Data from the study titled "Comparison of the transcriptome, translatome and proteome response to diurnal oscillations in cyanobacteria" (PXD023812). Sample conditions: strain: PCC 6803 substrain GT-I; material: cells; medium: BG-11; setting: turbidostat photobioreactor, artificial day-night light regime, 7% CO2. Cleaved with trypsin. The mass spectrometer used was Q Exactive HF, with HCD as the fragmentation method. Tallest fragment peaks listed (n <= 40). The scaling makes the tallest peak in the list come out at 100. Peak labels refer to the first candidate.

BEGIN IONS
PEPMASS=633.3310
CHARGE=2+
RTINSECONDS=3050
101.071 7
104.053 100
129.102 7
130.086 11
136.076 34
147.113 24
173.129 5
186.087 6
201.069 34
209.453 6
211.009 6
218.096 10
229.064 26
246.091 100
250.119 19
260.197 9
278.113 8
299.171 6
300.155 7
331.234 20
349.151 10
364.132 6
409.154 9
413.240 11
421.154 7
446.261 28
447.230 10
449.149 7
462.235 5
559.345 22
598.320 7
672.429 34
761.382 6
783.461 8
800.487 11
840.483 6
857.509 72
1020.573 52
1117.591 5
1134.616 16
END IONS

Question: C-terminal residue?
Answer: Lysine, K.

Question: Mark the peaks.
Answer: y1 at 147.113, y2 at 260.197, y3 at 331.234, y4 at 446.261, y5 at 559.345, y6 at 672.429, y7 at 800.487, y8 at 857.509, y9 at 1020.573, y10 at 1134.616, b2 at 246.091, b3 at 409.154, y1-H2O at 129.102, y1-NH3 at 130.086, y7-NH3 at 783.461, y8-NH3 at 840.483, y10-NH3 at 1117.591, b2-NH3 at 229.064, b4-NH3 at 449.149, a2 at 218.096, internal GQ at 186.087, internal NY-CO at 250.119, internal NY at 278.113, internal GQL at 299.171, internal IDA at 300.155, internal YGQ at 349.151, internal LIDA at 413.240, internal YGQL at 462.235, imm Q at 101.071, imm M at 104.053, imm Y at 136.076

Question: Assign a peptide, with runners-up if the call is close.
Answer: MNYGQLIDAIK
P(correct): 0.99

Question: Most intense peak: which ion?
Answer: m/z 246.091: b2, the first 2 residues (MN), charge 1+.

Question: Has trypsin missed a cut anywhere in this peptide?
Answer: None present.

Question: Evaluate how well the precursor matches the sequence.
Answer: theoretical_mz=633.3316; error=-0.9 ppm.